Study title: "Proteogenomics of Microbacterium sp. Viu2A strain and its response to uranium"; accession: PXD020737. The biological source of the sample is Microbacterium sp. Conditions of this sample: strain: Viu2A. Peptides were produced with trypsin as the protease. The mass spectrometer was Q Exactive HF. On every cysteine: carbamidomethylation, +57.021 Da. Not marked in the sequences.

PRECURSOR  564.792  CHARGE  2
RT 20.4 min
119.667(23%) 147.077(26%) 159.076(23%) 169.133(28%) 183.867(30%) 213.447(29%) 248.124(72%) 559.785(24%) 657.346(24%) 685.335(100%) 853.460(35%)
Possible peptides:
1) RGGSGAGAAPVTGA | 0.60
What each peak is:
147.077,y(2)
159.076,TG internal
248.124,y(3)
657.346,a(9)
685.335,b(9)